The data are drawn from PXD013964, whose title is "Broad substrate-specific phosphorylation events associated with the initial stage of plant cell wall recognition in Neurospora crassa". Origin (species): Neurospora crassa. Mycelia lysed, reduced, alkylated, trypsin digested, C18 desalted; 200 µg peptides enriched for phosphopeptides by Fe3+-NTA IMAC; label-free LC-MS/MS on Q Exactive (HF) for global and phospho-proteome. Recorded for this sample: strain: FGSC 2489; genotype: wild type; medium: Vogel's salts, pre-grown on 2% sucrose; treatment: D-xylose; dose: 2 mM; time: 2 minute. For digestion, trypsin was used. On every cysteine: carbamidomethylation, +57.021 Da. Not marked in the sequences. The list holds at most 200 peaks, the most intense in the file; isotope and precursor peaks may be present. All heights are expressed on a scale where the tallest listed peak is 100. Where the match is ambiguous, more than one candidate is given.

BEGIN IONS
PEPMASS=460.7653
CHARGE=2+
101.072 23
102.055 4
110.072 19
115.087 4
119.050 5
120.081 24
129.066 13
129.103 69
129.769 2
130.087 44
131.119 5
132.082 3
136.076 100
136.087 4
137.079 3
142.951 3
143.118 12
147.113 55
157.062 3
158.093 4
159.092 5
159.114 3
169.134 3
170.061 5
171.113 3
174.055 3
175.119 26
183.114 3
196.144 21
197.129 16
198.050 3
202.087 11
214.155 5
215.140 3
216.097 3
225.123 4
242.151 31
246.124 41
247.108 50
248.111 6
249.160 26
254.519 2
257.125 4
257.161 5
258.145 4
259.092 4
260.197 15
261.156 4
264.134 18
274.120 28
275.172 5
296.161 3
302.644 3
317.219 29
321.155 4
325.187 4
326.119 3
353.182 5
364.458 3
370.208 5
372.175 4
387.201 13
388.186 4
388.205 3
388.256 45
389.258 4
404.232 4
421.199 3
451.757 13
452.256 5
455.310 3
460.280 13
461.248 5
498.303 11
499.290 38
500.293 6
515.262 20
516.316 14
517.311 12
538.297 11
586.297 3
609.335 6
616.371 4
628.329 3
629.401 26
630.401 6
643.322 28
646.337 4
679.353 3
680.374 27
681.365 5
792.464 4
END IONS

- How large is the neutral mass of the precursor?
  By the relation M = (m/z − 1.00728) × 2, M is 919.516 Da.

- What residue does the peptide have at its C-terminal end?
  Lysine (K)

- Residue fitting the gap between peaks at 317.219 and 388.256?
  They sit 71.037 apart, and that matches alanine (A) (residue mass 71.037).

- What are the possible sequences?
  #1 QYLQAGLK | almost certain

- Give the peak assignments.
  y1: 147.113
y2: 260.197
y3: 317.219
y4: 388.256
y5: 516.316
y6: 629.401
y7: 792.464
y1-18: 129.103
y1-17: 130.087
y5-17: 499.290
b2-18: 274.120
b3-18: 387.201
b3-17: 388.186
b4-18: 515.262
b5-18: 586.297
b6-18: 643.322
a1: 101.072
a2: 264.134
p-18^2: 451.757
internal AG: 129.066
internal GL-28: 143.118
internal GL: 171.113
internal LQ-28: 214.155
internal LQ: 242.151
internal QAG: 257.125
internal LQAG: 370.208
imm Y: 136.076
imm Y+i: 137.079
b3-18+i: 388.205
y4+i: 389.258
p-18^2+i: 452.256
y5-17+i: 500.293
y6+i: 630.401

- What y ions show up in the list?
  y1, y2, y3, y4, y5, y6 and y7.

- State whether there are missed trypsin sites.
  Zero missed sites.

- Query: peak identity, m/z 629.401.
  The signal at m/z 629.401 corresponds to y6, namely the last 6 residues (LQAGLK), charge 1+.